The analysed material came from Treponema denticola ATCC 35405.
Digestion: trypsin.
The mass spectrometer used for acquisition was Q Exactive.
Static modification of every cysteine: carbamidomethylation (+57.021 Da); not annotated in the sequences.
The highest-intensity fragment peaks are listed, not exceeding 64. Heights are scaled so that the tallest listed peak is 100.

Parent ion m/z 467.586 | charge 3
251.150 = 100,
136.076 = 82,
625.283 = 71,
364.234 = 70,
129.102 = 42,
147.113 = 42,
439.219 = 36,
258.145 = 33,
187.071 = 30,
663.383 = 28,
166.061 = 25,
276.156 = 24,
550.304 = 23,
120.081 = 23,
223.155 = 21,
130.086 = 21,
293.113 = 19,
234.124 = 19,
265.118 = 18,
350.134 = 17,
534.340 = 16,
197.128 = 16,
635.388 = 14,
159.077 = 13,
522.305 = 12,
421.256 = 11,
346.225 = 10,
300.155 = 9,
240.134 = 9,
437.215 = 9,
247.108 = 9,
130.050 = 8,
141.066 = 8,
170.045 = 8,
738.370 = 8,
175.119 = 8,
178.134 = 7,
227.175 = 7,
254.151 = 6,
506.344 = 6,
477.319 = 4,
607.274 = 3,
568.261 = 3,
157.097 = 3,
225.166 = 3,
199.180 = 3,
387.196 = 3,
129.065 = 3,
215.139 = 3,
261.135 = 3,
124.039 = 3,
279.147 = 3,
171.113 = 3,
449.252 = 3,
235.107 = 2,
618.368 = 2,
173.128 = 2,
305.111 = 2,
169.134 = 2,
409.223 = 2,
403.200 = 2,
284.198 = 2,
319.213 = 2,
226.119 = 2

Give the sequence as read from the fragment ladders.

The 3+ precursor at m/z 467.586 corresponds to a neutral mass of 1399.736 Da.

y series | from C-terminus | start H2O + H+ (19.018):
y1 147.113: +128.095 = K
y2 276.156: +129.043 = E
y3 439.219: +163.063 = Y
y4 568.261: +129.042 = E
y5 625.283: +57.022 = G
y6 738.370: +113.087 = L/I
Last y -> MH+ (whole peptide): 662.37 = an unassigned stretch

The b series is read from the N-terminus and starts from a proton (1.007):
b2 251.150: +250.143 = tentatively H + L/I, order unknown
b3 364.234: +113.084 = L/I
b4 477.319: +113.085 = L/I
b5 534.340: +57.021 = G
b6 663.383: +129.043 = E

Together the steps give <250.143>LLGELGEYEK, with each open stretch written as its mass. Mass does not tell L from I, so L stands for either.

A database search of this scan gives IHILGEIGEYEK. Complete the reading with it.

250.143 = IH (calculated 250.143)
Calculated mass 1399.735 Da; observed 1399.736 Da.

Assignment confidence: 0.99
Fragment annotation: 147.11: y1+ +K; 276.16: y2+ +E; 439.22: y3+ +Y; 568.26: y4+ +E; 625.28: y5+ +G; 738.37: y6+ +I; 251.15: b2+ +IH; 364.23: b3+ +I; 477.32: b4+ +L; 534.34: b5+ +G; 663.38: b6+ +E; 129.10: y1-H2O+; 130.09: y1-NH3+; 258.15: y2-H2O+; 607.27: y5-H2O+; 346.23: b3-H2O+; 223.16: a2+; 506.34: a5+; 635.39: a6+; 159.08: int. GE-CO; 171.11: int. LG; 187.07: int. GE; 199.18: int. IL-CO; 227.18: int. IL; 265.12: int. EY-CO; 284.20: int. ILG; 293.11: int. EY; 300.16: int. LGE; 350.13: int. GEY; 421.26: int. HILG; 136.08: Imm-Y